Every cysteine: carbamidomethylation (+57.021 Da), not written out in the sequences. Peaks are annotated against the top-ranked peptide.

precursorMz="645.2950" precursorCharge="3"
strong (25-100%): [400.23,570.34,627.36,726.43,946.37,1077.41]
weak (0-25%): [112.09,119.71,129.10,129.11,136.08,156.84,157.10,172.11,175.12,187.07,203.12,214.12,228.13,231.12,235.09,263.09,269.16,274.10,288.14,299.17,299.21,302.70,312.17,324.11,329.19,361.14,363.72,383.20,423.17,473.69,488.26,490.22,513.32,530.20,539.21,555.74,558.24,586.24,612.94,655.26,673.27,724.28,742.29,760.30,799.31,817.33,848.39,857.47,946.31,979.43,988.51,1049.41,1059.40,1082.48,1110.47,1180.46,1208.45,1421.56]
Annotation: 175.12 (y1 +R), 329.19 (y3 +PG), 400.23 (y4 +A), 513.32 (y5 +L), 570.34 (y6 +G), 627.36 (y7 +G), 726.43 (y8 +V), 363.72 (y8++), 857.47 (y9 +M), 988.51 (y10 +M), 324.11 (b2 +RS(ph)), 586.24 (b4 +YV), 673.27 (b5 +S), 760.30 (b6 +S), 817.33 (b7 +G), 946.37 (b8 +E), 473.69 (b8++), 1077.41 (b9 +M), 539.21 (b9++), 1208.45 (b10 +M), 1421.56 (b13 +VGG), 312.17 (y3-NH3), 383.20 (y4-NH3), 488.26 (b4-H3PO4), 655.26 (b5-H2O), 742.29 (b6-H2O), 799.31 (b7-H2O), 848.39 (b8-H3PO4), 979.43 (b9-H3PO4), 1059.40 (b9-H2O), 490.22 (b9-H3PO4++), 530.20 (b9-H2O++), 1110.47 (b10-H3PO4), 555.74 (b10-H3PO4++), 129.11 (a1), 558.24 (a4), 1049.41 (a9), 1180.46 (a10), 129.10 (internal-VG-CO), 157.10 (internal-VG), 187.07 (internal-GE), 203.12 (internal-MV-CO), 214.12 (internal-VGG), 228.13 (internal-GGL), 231.12 (internal-MV), 235.09 (internal-MM-CO), 263.09 (internal-MM), 274.10 (internal-SGE), 288.14 (internal-MVG), 299.17 (internal-GGLA), 361.14 (internal-SSGE), 112.09 (immonium R-NH3), 136.08 (immonium Y)
Peptide: RS(ph)YVSSGEMMVGGLAPGR [99%]
Molecular formula: C77H129N24O28PS2
Calculated mass: 1932.8587 Da
Mass error: +2.3 ppm
Backbone bonds with an ion: 14 of 17
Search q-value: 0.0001
Taxon: Homo sapiens

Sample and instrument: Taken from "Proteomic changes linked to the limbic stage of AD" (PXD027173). Sample from Homo sapiens. Conditions of this sample: material: brain tissue, hippocampal formation; clinical group: Alzheimer's disease (Braak stage III-IV); extract: Fe(III)-IMAC phosphopeptide enrichment. Proteins were subjected to digestion with trypsin. Spectra were recorded on Q Exactive HF using HCD fragmentation.